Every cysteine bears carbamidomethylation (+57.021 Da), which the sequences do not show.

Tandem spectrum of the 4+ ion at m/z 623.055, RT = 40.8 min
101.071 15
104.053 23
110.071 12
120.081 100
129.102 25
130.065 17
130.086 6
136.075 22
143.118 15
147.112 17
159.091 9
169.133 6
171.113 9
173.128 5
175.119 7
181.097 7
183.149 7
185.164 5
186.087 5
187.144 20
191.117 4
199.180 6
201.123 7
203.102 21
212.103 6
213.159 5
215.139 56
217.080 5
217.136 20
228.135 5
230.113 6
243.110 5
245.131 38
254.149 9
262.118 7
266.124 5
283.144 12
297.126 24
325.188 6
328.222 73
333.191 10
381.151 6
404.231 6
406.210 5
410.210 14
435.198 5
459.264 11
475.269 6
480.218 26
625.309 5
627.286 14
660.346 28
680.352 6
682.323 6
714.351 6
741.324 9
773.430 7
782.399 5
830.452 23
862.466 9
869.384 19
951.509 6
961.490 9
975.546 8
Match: HQDVFNQPTLNSFMGLGQAAWK [0.99]
Explained intensity: 44%; Backbone bonds with an ion: 14 of 21; Protein match: Fumarylacetoacetase (FAH, P16930); Position in protein: 58-79; Protein's organism: Homo sapiens; Measured neutral mass: 2488.191 Da
Assignments: 101.071 [Imm-Q] | 104.053 [Imm-M] | 110.071 [Imm-H] | 120.081 [Imm-F] | 129.102 [y1-H2O] | 130.086 [y1-NH3] | 147.112 [y1] | 159.091 [Imm-W] | 228.135 [int GLG] | 266.124 [b2] | 333.191 [y2] | 381.151 [b3] | 404.231 [y3] | 435.198 [b7^2] | 475.269 [y4] | 480.218 [b4] | 627.286 [b5] | 660.346 [y6] | 682.323 [b12-H2O^2] | 741.324 [b6] | 773.430 [y7] | 830.452 [y8] | 869.384 [b7] | 961.490 [y9]

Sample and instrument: The analysed material came from Homo sapiens. For digestion, trypsin was used. Fragmented using HCD.